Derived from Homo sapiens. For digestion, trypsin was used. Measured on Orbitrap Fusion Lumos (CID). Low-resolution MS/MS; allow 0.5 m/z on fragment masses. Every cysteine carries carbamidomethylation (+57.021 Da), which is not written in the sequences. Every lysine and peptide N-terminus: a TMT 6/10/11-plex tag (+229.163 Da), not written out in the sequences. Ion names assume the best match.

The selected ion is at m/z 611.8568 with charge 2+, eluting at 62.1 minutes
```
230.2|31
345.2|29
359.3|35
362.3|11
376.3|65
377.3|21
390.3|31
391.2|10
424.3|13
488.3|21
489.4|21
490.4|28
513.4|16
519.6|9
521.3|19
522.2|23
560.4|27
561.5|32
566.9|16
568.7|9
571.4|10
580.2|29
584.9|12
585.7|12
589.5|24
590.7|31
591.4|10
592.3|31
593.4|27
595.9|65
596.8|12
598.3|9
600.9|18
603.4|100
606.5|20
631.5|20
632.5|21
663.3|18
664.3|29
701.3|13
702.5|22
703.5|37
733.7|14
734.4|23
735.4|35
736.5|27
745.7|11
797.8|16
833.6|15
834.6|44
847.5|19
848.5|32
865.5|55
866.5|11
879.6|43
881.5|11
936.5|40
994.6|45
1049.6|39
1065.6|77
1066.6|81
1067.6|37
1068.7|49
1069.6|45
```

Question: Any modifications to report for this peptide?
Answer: The answer is no.

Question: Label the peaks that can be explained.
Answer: 376.3 = y1+ +K, 489.4 = y2+ +L, 560.4 = y3+ +A, 631.5 = y4+ +A, 702.5 = y5+ +A, 833.6 = y6+ +M, 390.3 = b1+ +C, 521.3 = b2+ +M, 592.3 = b3+ +A, 663.3 = b4+ +A, 734.4 = b5+ +A, 847.5 = b6+ +L, 362.3 = a1+, 377.3 = y1+ 13C, 391.2 = b1+ 13C

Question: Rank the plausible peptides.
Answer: CMAAALK
ID confidence: 0.99

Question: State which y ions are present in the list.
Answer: y1, y2, y3, y4, y5 and y6.